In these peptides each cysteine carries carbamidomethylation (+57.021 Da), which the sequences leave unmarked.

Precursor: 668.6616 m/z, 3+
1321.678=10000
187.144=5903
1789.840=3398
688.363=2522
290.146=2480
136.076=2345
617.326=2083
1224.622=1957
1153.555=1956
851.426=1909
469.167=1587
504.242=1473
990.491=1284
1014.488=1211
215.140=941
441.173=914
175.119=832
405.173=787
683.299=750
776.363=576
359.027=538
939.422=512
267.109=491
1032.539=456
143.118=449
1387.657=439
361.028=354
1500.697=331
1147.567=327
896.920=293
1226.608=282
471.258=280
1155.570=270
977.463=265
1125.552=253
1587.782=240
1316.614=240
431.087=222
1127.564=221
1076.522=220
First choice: TLSDEHPPLYYALVDDR, 0.99
Formula: C90H134N22O30 | Calculated monoisotopic mass: 2002.9636 Da | Error: -0.3 ppm | Stretches of unproven order: T1-L2, S3-D4, E5-H6
Peaks accounted for: Imm-Y at 136.076, y1 at 175.119, a2 at 187.144, b2 at 215.140, int EH at 267.109, y2 at 290.146, y3 at 405.173, int SDEH at 469.167, int PPLY at 471.258, y4 at 504.242, y5 at 617.326, b6 at 683.299, y6 at 688.363, y7 at 851.426, b9 at 990.491, y8 at 1014.488, a10 at 1125.552, y9 at 1127.564, b10 at 1153.555, y10 at 1224.622, b11 at 1316.614, y11 at 1321.678, b12 at 1387.657, y13 at 1587.782, y15 at 1789.840

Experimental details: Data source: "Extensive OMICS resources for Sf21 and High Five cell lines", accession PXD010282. Organisms in this study: Spodoptera frugiperda and Trichoplusia ni. Experimental condition: strain: High Five; material: cells; extract: tryptic peptides, high pH reversed-phase prefractionated; method: MaxQuant Andromeda peak list, HCD FTMS. The digestion used trypsin. Charge deconvolution was applied to those fragments whose charge was readable.